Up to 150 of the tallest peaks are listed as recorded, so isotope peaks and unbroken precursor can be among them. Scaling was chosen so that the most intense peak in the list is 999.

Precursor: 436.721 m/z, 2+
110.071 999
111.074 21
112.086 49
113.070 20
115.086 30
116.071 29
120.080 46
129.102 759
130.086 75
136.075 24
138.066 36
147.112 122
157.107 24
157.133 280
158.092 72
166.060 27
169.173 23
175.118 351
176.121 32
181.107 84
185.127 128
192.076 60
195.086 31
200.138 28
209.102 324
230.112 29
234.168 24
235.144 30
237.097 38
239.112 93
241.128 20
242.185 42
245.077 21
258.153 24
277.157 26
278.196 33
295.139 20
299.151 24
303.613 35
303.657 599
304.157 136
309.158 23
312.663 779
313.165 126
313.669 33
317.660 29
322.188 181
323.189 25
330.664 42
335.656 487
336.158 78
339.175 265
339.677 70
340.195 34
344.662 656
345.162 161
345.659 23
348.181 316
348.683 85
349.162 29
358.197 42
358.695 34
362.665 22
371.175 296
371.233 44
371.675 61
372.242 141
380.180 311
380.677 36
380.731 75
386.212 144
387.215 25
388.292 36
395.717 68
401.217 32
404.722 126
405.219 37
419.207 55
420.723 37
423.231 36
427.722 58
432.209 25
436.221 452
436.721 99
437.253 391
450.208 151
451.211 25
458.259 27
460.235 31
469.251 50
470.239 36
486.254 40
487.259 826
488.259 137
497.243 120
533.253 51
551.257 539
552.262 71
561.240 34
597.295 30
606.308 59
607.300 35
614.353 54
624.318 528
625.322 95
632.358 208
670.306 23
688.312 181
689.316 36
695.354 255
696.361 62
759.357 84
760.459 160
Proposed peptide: IAHTQM[+15.9949]R
Match probability: 95%
PTMs: oxidation on M6; Formula: C35H61N13O11S; Theoretical neutral mass: 871.4334 Da; Matched intensity: 61%; Cleavages seen: 5 of 6; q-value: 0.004; From protein: Large ribosomal subunit protein uL3 (RPL3, P39023); Location: 163-169; Protein's organism: Homo sapiens; Measured neutral mass: 871.427 Da; Specificity: one end was not made by the enzyme
Annotation: 175.118 is y1, 450.208 is y3, 551.257 is y4, 688.312 is y5, 344.662 is y5++, 759.357 is y6, 380.180 is y6++, 185.127 is b2, 322.188 is b3, 423.231 is b4, 157.107 is y1-H2O, 158.092 is y1-NH3, 258.153 is y2-CH4SO, 386.212 is y3-CH4SO, 487.259 is y4-CH4SO, 533.253 is y4-H2O, 624.318 is y5-CH4SO, 670.306 is y5-H2O, 312.663 is y5-CH4SO++, 335.656 is y5-H2O++, 695.354 is y6-CH4SO, 348.181 is y6-CH4SO++, 371.175 is y6-H2O++, 157.133 is a2, 404.722 is parent-CH4SO++, 427.722 is parent-H2O++, 436.721 is parent++, 110.071 is H immonium, 112.086 is R-NH3 immonium, 111.074 is H immonium isotope, 176.121 is y1 isotope, 313.165 is y5-CH4SO++ isotope, 313.669 is y5-CH4SO++ 2nd isotope, 323.189 is b3 isotope, 336.158 is y5-H2O++ isotope, 345.162 is y5++ isotope, 348.683 is y6-CH4SO++ isotope, 371.675 is y6-H2O++ isotope, 387.215 is y3-CH4SO isotope, 451.211 is y3 isotope, 488.259 is y4-CH4SO isotope, 552.262 is y4 isotope, 625.322 is y5-CH4SO isotope, 689.316 is y5 isotope, 696.361 is y6-CH4SO isotope

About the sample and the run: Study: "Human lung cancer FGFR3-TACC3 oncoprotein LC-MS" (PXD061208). The material is from Homo sapiens. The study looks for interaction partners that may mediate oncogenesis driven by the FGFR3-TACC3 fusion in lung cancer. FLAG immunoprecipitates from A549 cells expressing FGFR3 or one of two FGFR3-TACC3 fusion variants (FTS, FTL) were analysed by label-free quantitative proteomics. Sample conditions: strain: A549; material: cell lysate immunoprecipitate; extract: anti-FLAG immunoprecipitation. Proteins were digested with trypsin. The mass spectrometer used was Orbitrap Exploris 480, with HCD as the fragmentation method.